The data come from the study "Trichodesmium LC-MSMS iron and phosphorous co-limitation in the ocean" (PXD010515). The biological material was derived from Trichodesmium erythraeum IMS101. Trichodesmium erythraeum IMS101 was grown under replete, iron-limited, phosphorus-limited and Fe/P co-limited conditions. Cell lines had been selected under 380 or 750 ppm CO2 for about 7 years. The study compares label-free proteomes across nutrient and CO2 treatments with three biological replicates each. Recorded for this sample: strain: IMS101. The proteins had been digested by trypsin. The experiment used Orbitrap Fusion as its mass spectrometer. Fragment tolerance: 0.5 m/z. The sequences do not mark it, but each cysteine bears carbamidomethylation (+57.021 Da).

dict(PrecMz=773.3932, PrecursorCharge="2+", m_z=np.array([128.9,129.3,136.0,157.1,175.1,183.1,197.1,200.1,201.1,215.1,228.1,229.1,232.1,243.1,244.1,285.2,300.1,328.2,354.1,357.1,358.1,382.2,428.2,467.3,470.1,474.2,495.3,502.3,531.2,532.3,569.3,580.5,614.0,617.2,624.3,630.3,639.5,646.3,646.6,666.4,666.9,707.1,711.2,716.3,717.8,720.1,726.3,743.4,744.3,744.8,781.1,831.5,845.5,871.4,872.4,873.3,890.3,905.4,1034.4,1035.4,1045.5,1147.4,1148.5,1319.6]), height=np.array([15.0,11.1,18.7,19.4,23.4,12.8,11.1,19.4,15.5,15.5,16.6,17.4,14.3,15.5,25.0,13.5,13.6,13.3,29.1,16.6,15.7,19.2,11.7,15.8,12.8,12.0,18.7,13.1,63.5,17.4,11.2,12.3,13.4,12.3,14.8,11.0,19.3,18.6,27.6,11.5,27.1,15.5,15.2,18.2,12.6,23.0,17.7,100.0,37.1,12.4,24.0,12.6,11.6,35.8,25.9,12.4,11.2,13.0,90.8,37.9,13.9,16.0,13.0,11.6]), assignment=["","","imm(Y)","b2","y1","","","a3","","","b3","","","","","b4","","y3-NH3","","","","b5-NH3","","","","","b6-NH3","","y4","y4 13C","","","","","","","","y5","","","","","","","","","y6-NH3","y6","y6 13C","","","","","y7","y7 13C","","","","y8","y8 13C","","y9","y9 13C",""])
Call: GVAGNIYQPDWAVR
Posterior probability: 99%
Mods: none | Formula: C70H104N20O20 | Monoisotopic mass: 1544.7736 Da | Precursor error: -1.1 ppm | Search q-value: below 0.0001 | Protein's organism: Trichodesmium erythraeum | Precursor neutral mass: 1544.772 Da